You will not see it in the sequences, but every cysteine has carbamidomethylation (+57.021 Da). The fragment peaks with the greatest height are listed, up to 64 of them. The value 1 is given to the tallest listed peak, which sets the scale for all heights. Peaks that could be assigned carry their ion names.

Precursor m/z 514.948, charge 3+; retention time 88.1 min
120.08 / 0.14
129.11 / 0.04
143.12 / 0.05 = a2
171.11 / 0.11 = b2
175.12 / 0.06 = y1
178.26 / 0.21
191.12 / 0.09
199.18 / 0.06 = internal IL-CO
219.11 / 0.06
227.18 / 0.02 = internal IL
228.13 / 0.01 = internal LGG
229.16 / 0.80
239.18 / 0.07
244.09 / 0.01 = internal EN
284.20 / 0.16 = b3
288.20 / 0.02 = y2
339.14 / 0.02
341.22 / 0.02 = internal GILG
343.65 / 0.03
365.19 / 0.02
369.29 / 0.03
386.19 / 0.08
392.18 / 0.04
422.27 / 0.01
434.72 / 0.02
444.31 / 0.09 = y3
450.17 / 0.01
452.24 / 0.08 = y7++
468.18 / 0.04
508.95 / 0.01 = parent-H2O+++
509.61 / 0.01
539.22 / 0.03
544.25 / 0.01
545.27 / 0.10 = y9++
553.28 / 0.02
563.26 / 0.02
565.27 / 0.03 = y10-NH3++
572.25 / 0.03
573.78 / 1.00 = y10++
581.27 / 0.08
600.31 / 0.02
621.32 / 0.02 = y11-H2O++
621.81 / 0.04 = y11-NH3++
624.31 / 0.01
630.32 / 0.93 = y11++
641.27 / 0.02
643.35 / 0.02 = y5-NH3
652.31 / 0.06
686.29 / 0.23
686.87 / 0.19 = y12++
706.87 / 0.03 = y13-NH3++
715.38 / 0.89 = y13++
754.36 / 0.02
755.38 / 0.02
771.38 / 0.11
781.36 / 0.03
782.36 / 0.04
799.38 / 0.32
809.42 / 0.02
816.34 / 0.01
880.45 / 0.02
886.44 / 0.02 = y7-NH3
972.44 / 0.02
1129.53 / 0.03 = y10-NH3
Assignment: IGILGGENETDRLR
How sure: 99%
Not ruled out: none
PTMs: none; Chemical formula: C64H111N21O23; Cleavages seen: 9 of 13; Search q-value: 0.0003; Source protein: Probable phosphonate ABC transporter, substrate-binding protein (RHE_CH00159, Q2KDV2); Species: Rhizobium etli; Order not fixed by the main ion series: G6-E7, N8-D11
Looks chimeric with: FAESHNIPL/2 at m/z 514.27, with 219.11 [b2], 229.16 [y2], 572.25 [b5], 686.29 [b6], 799.38 [b7], 809.42 [y7], 880.45 [y8]

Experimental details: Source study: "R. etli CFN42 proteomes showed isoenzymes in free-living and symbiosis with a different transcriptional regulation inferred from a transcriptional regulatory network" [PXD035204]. Species sampled: Rhizobium etli CFN 42. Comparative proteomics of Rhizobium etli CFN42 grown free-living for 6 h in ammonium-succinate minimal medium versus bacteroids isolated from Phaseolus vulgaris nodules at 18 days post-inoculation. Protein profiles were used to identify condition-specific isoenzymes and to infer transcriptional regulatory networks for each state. The sample: strain: CFN42; material: bacteroids from root nodules; setting: symbiosis with Phaseolus vulgaris; time: 18 days post-inoculation. Peptides were generated by digestion with trypsin. Mass spectrometer LTQ, fragmentation HCD.